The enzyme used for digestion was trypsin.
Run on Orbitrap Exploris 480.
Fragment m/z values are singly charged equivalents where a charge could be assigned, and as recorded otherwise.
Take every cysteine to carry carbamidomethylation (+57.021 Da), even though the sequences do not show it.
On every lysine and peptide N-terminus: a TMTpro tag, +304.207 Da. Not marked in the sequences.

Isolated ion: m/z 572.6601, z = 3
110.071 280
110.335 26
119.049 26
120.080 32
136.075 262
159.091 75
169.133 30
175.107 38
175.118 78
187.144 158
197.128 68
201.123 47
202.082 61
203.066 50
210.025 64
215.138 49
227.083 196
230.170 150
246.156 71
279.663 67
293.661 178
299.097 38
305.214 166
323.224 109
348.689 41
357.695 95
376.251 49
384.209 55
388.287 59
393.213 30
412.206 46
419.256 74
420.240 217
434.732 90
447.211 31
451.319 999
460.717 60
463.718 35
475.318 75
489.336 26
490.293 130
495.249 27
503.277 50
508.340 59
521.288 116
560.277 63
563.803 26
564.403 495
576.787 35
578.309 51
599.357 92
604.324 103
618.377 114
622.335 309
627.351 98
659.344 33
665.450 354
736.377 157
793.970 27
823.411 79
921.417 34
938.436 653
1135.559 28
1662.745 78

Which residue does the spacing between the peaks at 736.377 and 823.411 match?
Measured gap 87.034 versus residue mass 87.032: a match to serine (S).

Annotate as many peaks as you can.
  451.319 y1
  564.403 y2
  665.450 y3
  420.240 b1
  521.288 b2
  622.335 b3
  736.377 b4
  823.411 b5
  938.436 b6
  503.277 b2-H2O
  604.324 b3-H2O
  921.417 b6-NH3
  187.144 int(LT-CO)
  197.128 int(LT-H2O)
  202.082 int(NS)
  203.066 int(SD)
  215.138 int(LT)
  305.214 intact tag

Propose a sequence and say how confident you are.
DTTNSDLTIK
Certainty: 0.99
Also possible: nothing close

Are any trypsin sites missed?
None were missed.

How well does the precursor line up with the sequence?
A theoretical m/z of 572.6606 puts the error at -0.8 ppm.

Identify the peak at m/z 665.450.
Assignment for m/z 665.450: y3, i.e. the last 3 residues (TIK), charge 1+.